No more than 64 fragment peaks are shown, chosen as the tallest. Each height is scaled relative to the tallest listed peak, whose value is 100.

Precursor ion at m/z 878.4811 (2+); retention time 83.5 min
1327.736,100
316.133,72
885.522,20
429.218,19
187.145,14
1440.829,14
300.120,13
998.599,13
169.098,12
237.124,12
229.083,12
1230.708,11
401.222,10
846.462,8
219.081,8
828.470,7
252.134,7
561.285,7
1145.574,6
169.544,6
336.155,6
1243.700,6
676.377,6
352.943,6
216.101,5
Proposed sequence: PAM[Oxidation]LPTMIGLLAEAGVR 0.90
Modifications: oxidation on M3
Calculated mass: 1754.9423 Da
Intensity explained: 71%
Backbone bonds with an ion: 6 of 16
Protein match: D-3-phosphoglycerate dehydrogenase (PHGDH, O43175)
Location: 475-491
Species: Homo sapiens
Observed mass: 1754.948 Da
Peak identities: 885.522 -> y9, 998.599 -> y10, 1230.708 -> y12, 1327.736 -> y13, 1440.829 -> y14, 169.098 -> b2, 316.133 -> b3, 429.218 -> b4, 252.134 -> b3-CH4SO, 401.222 -> a4, 219.081 -> int AM[Oxidation]

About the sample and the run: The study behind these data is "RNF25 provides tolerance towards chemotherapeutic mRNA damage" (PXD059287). Origin (species): Homo sapiens. Sample details: strain: HAP1; material: cells; dose: 5 µM; time: 4 hours; extract: diGly (ubiquitin remnant) peptide enrichment. Cleaved with trypsin. Instrument = Q Exactive Plus; fragmentation = HCD.